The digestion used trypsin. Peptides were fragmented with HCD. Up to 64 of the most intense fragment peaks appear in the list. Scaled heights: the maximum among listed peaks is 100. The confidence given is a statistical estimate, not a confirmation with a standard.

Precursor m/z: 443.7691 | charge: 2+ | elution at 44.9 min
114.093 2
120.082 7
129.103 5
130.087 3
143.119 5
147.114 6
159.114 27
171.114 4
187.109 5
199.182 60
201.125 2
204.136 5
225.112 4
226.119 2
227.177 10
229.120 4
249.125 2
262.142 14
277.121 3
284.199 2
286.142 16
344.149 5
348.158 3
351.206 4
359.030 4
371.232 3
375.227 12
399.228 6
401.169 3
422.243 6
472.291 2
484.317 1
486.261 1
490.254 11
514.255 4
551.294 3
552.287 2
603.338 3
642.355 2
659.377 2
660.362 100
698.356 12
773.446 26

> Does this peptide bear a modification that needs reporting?
Yes, specifically deamidation on N7.

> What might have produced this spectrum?
- IIGIDLN[Deamidated]K (prob. 99%)

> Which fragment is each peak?
129.103 [y1-H2O+]; 130.087 [y1-NH3+]; 143.119 [internal IG-CO]; 147.114 [y1+]; 171.114 [internal IG]; 199.182 [a2+]; 201.125 [internal ID-CO]; 227.177 [b2+]; 229.120 [internal ID]; 262.142 [y2+]; 284.199 [b3+]; 286.142 [internal GID]; 344.149 [internal DLN[Deamidated]]; 375.227 [y3+]; 399.228 [internal IGID]; 490.254 [y4+]; 603.338 [y5+]; 642.355 [y6-H2O+]; 660.362 [y6+]; 773.446 [y7+]

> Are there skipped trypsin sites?
Count: 0.

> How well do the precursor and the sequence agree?
Expected m/z 443.7658; deviation +7.3 ppm.

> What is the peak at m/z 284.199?
The peak at m/z 284.199 is assigned to b3+, which represents the first 3 residues (IIG), charge 1+.

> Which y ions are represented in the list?
y1, y2, y3, y4, y5, y6 and y7.